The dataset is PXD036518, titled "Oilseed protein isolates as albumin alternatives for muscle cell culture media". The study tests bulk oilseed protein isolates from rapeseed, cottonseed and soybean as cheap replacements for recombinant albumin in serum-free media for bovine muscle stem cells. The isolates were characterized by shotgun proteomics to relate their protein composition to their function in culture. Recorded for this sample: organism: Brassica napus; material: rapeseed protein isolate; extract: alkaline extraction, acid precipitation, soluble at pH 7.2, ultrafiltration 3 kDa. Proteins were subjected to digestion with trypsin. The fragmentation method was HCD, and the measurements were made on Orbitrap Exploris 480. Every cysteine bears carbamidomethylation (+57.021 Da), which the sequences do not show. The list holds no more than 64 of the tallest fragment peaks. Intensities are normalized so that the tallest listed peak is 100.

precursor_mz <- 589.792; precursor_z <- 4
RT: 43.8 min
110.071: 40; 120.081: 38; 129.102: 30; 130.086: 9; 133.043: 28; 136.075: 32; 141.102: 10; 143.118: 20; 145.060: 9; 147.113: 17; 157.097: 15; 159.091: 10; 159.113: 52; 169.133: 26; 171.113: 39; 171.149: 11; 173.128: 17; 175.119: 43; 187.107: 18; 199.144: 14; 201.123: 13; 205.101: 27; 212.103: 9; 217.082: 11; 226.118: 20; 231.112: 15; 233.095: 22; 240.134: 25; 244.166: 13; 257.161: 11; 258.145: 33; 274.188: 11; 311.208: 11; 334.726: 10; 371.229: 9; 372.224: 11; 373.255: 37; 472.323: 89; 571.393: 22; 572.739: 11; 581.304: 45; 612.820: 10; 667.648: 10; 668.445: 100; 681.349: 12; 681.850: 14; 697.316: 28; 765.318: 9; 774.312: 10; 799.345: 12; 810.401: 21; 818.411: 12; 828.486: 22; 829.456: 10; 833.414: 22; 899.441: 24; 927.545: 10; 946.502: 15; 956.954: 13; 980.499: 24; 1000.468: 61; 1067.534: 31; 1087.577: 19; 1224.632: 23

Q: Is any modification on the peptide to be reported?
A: No modification to report.

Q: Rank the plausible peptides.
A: LGSVSDYCLHHCVCPVVVVR, probability 98%

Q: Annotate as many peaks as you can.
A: H immonium = 110.07 | C(cam) immonium = 133.04 | Y immonium = 136.08 | a2 = 143.12 | GS internal = 145.06 | SV-CO internal = 159.11 | b2 = 171.11 | VV-CO internal = 171.15 | y1 = 175.12 | SV internal = 187.11 | VV internal = 199.14 | b3-H2O = 240.13 | y2-NH3 = 257.16 | b3 = 258.15 | y2 = 274.19 | y6(2+) = 334.73 | y3 = 373.26 | y4 = 472.32 | y5 = 571.39 | y10(2+) = 612.82 | y6 = 668.45 | y11(2+) = 681.35 | y11(2+) M+1 = 681.85 | y14(2+) = 899.44 | y8 = 927.55 | y15(2+) = 956.95 | y16(2+) = 1000.47 | y9 = 1087.58 | y10 = 1224.63

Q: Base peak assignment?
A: m/z 668.445 is due to y6, that is, the last 6 residues (PVVVVR), charge 1+.